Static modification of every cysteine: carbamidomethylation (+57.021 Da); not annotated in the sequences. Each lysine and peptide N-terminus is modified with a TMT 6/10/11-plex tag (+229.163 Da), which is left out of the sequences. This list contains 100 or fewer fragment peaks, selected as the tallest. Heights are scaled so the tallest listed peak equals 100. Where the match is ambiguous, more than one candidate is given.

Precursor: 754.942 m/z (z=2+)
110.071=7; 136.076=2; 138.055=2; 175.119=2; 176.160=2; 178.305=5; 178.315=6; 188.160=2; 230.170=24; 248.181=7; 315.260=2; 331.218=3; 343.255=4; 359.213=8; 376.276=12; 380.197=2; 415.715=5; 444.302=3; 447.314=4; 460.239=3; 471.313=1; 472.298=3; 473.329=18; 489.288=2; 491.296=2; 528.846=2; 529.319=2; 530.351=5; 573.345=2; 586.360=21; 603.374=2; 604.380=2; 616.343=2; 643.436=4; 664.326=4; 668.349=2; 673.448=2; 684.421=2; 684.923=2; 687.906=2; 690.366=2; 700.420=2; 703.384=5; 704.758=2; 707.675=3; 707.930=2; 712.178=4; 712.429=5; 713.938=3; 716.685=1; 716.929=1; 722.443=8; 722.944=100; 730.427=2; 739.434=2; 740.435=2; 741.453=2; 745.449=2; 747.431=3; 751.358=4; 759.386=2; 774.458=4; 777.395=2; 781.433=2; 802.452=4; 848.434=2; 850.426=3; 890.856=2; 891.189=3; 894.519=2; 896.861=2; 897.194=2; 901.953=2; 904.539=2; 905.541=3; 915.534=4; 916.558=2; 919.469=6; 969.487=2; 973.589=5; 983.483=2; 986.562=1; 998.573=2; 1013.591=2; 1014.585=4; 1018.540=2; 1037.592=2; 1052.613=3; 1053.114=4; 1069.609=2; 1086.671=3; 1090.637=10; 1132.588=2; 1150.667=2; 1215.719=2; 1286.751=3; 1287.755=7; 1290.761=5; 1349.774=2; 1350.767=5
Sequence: EIGSSVLM(ox)AK
Confidence in the match: 90%
Mods: oxidation on M8; Calculated mass: 1507.8686 Da; Explained intensity: 44%; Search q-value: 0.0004; Precursor neutral mass: 1507.869 Da; Order taken from the database: none
Interpreted peaks: 230.170 is whole tag; 331.218 is a1; 359.213 is b1; 376.276 is y1; 444.302 is a2; 447.314 is y2; 472.298 is b2; 529.319 is b3; 530.351 is y3-CH4SO; 643.436 is y4-CH4SO; 703.384 is b5; 722.944 is precursor-CH4SO^2; 774.458 is a6; 802.452 is b6; 915.534 is b7; 973.589 is y8-CH4SO; 998.573 is b8-CH4SO; 1037.592 is y8; 1069.609 is b9-CH4SO; 1086.671 is y9-CH4SO; 1150.667 is y9

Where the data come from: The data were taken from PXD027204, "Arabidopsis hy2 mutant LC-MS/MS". Source organism: Arabidopsis thaliana. Experimental condition: strain: Col-4; material: seedlings; genotype: wild type; medium: half-strength Murashige and Skoog, 1% sucrose, agar; fraction: 5. For digestion, trypsin was used. Instrument and fragmentation method: Orbitrap Fusion Lumos, HCD.